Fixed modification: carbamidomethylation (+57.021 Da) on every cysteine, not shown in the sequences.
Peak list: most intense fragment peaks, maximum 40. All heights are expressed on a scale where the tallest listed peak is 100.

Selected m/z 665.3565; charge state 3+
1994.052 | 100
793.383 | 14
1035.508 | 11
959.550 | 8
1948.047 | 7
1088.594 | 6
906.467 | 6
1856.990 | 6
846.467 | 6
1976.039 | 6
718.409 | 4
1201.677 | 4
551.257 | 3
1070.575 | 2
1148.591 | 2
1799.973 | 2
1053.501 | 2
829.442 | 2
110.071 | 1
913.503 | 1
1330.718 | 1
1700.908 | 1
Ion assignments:
- immonium H, 110.071
- b5, 551.257
- y6, 718.409
- b7, 793.383
- y7-17, 829.442
- y7, 846.467
- b8, 906.467
- y8, 959.550
- b9, 1035.508
- y9-18, 1070.575
- y9, 1088.594
- b10, 1148.591
- y10, 1201.677
- y11, 1330.718
- y14, 1700.908
- y15, 1799.973
- y16, 1856.990
- parent, 1994.052
Potential peptides:
* HGVQELEIELQS[+27.9949]QLSKK, 35%
* HGVQELEIELQSQLS[+27.9949]KK, 35%
* HGVQELEIELQSQLSK[+27.9949]K, 15%
These differ only in where the modification sits.
Source protein: Keratin, type I cytoskeletal 9 (KRT9, P35527) | Protein positions: 375-391 | Protein's organism: Homo sapiens

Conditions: The sample was sourced from Mus musculus. Short-term expanded CD4+ T cells were lysed in n-dodecyl-β-maltoside buffer. Affinity purification was on Strep-Tactin beads with D-biotin elution, then tryptic digestion. Analysis was on an Orbitrap Fusion Lumos using DDA HCD for the spectral library and SWATH-MS for quantification. Experimental condition: material: CD4+ effector T cells; extract: Strep-Tactin affinity purification of PD-1 complexes. Cleaved with trypsin. MS/MS acquired on Orbitrap Fusion Lumos. Peaks come from MaxQuant's processed lists, in which most multiply charged fragments are given as 1+.